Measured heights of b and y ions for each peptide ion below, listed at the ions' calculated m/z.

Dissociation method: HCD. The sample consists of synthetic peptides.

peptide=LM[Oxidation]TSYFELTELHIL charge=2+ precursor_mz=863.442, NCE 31
245.186 11 y2+
261.127 100 b2+
362.174 43 b3+
382.245 80 y3+
449.206 11 b4+
495.329 29 y4+
624.372 20 y5+
725.419 29 y6+
741.353 17 b12++
838.503 29 y7+
967.546 29 y8+
1114.614 51 y9+
1277.678 31 y10+
1364.710 49 y11+
1465.757 83 y12+

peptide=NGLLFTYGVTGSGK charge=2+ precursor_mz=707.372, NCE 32
147.113 2 y1+
172.072 42 b2+
204.134 5 y2+
285.156 100 b3+
291.166 6 y3+
348.188 16 y4+
398.240 8 b4+
449.235 34 y5+
548.304 7 y6+
605.325 29 y7+
768.389 26 y8+
869.436 39 y9+
1016.505 56 y10+
1129.589 36 y11+
1242.673 1 y12+

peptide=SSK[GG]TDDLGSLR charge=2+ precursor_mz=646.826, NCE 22
175.119 9 y1+
288.203 5 y2+
375.235 5 y3+
417.209 44 b3+
432.257 24 y4+
518.257 16 b4+
545.341 19 y5+
559.794 94 y9++
603.310 23 y10++
633.284 11 b5+
660.367 17 y6+
748.311 9 b6+
775.394 40 y7+
861.395 12 b7+
876.442 100 y8+
918.416 4 b8+
1005.448 6 b9+
1118.532 12 b10+

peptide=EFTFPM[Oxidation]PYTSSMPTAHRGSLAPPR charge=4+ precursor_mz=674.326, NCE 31
175.119 10 y1+
277.118 9 b2+
369.224 7 y3+
378.166 8 b3+
388.220 2 y11+++
420.570 12 y12+++
427.254 2 y8++
464.251 3 y13+++
495.783 3 y9++
525.234 2 b4+
531.302 9 y10++
581.826 9 y11++
610.309 2 y17+++
630.352 100 y12++
642.660 9 y18+++
691.672 5 y19+++
695.872 12 y13++
697.399 7 y7+
724.023 17 y20+++
739.388 14 y14++
769.323 3 b6+
782.904 31 y15++
833.428 51 y16++
914.960 10 y17++
963.486 84 y18++
1085.530 4 y20++

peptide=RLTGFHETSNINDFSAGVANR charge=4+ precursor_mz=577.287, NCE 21
175.119 1 y1+
230.137 2 y4++
258.648 2 y5++
289.162 4 y2+
294.167 9 y6++
337.683 8 y7++
360.199 31 y3+
411.217 5 y8++
419.551 2 b11+++
421.219 1 b7++
457.565 4 b12+++
459.267 14 y4+
471.743 2 b8++
495.908 24 b13+++
515.259 2 b9++
516.289 86 y5+
525.752 1 y10++
544.930 9 b14+++
572.281 32 b10++
573.941 26 b15+++
582.294 2 y11++
587.326 42 y6+
597.620 2 b16+++
616.627 8 b17+++
628.823 38 b11++
674.358 56 y7+
685.844 18 b12++
743.358 100 b13++
816.892 16 b14++
821.426 5 y8+
860.408 9 b15++
895.926 1 b16++
924.437 12 b17++
936.453 3 y9+

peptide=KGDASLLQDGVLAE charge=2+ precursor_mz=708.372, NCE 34
148.060 82 y1+
219.098 100 y2+
301.151 3 b3+
332.182 15 y3+
343.198 5 b7++
372.188 12 b4+
407.227 4 b8++
459.220 7 b5+
464.740 2 b9++
493.251 12 b10++
542.785 4 b11++
572.304 26 b6+
603.298 2 y6+
634.846 2 b13++
685.388 36 b7+
731.357 4 y7+
813.446 31 b8+
844.441 1 y8+
928.473 9 b9+
957.525 3 y9+
985.495 51 b10+
1084.563 64 b11+
1197.647 16 b12+
1268.684 3 b13+